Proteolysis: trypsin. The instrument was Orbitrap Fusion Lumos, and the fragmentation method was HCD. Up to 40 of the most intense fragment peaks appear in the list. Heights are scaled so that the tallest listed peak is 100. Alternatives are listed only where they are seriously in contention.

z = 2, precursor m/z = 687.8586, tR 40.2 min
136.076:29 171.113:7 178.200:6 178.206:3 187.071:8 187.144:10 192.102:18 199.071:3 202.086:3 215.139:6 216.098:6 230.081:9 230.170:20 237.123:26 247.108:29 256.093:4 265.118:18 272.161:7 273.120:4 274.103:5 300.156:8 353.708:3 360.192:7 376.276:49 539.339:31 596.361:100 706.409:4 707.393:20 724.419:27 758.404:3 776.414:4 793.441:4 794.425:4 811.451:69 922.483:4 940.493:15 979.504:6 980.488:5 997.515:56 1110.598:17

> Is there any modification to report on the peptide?
Yep: a TMT 6/10/11-plex tag on K10.

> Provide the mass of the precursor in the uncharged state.
1373.703 Da = 2 × (m/z − 1.00728).

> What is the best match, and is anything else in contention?
YTLGESQGYK[+229.1629] 0.99

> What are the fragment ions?
136.076 [Y immonium], 171.113 [int. LG], 187.071 [int. GE], 187.144 [int. TL-CO], 215.139 [int. TL], 216.098 [int. SQ], 230.170 [cleaved tag], 237.123 [a2], 247.108 [b2-H2O], 256.093 [int. GES-H2O], 265.118 [b2], 272.161 [int. TLG], 273.120 [int. SQG], 274.103 [int. GES], 300.156 [int. LGE], 360.192 [b3-H2O], 376.276 [y1], 539.339 [y2], 596.361 [y3], 706.409 [y4-H2O], 707.393 [y4-NH3], 724.419 [y4], 793.441 [y5-H2O], 794.425 [y5-NH3], 811.451 [y5], 922.483 [y6-H2O], 940.493 [y6], 979.504 [y7-H2O], 980.488 [y7-NH3], 997.515 [y7], 1110.598 [y8]

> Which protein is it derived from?
Leukotriene A-4 hydrolase (Lta4h, P24527), residues 74 to 83.

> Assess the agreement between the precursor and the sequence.
The error is -0.2 ppm relative to the theoretical m/z of 687.8588.

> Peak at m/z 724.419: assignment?
The signal at m/z 724.419 is annotated y4: the last 4 residues (QGYK), charge 1+.